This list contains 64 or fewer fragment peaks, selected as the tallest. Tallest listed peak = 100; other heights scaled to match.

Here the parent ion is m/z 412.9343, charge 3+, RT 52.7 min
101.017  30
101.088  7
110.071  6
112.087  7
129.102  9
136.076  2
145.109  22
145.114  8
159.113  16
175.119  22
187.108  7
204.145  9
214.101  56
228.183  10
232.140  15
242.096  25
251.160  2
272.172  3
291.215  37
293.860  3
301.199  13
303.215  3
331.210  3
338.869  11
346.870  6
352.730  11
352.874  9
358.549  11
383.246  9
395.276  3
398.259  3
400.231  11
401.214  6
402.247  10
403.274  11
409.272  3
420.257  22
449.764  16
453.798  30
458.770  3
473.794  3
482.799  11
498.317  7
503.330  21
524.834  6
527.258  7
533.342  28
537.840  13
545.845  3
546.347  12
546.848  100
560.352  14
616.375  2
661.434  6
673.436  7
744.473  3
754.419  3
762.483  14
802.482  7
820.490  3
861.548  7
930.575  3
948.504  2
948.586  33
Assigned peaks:
mz,ion
291.215,y1
420.257,y2
533.342,y3
403.274,y4^2
453.798,y5^2
503.330,y6^2
232.140,b1
331.210,b2
352.730,b4^2
409.272,b5^2
473.794,b6^2
402.247,y2-18
204.145,a1
303.215,a2
616.375,int. TK(itraq4)LE
145.109,tag ion
Suggested sequence: (itraq4)-SVTK(itraq4)LEK(itraq4) - 0.99
Molecular formula: C47[13C]9H101N12[15N]3O15 | Monoisotopic mass: 1235.7815 Da | Matched intensity: 29% | Backbone bonds with an ion: 6 of 6 | Taxon: Mus musculus | Order taken from the database: none

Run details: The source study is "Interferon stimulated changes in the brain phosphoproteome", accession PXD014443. This sample is of Mus musculus origin. Recorded for this sample: material: primary astrocytes; extract: singly phosphorylated peptides; fraction: 2. Enzyme used for proteolysis: trypsin. The spectra were recorded on Q Exactive.